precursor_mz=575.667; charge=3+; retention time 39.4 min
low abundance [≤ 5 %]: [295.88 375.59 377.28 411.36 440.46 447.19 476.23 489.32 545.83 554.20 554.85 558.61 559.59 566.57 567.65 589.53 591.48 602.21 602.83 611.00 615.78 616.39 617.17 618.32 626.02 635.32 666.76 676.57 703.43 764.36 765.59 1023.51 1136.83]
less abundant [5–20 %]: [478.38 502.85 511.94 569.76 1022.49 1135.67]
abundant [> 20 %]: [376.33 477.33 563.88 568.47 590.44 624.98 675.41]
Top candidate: [TMT6plex]-EYLEGSNLITK[TMT6plex], almost certain
Modifications: a TMT 6/10/11-plex tag on the N-terminus and a TMT 6/10/11-plex tag on K11; Calculated mass: 1723.9762 Da; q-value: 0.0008; Order not fixed by the main ion series: E1-L3, S6-N7
Ion assignments:
376.33	y1
477.33	y2
590.44	y3
635.32	b3
764.36	b4
411.36	b5++
1022.49	b7
511.94	b7++
1135.67	b8
568.47	b8++
624.98	b9++
675.41	b10++
502.85	b7-H2O++
569.76	parent-H2O+++
377.28	y1 iso1
478.38	y2 iso1
591.48	y3 iso1
1023.51	b7 iso1
1136.83	b8 iso1

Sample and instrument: The sample originates from Homo sapiens. Conditions of this sample: material: cells (streptavidin-enriched proximity-labeled proteins); genotype: doxycycline-inducible AT1R-APEX overexpression; extract: biotin-streptavidin enrichment; method: TMT multiplexed labeling, Orbitrap. The protease used was trypsin. Precursors were fragmented using CID. MS2 resolution: low (0.5 m/z tolerance).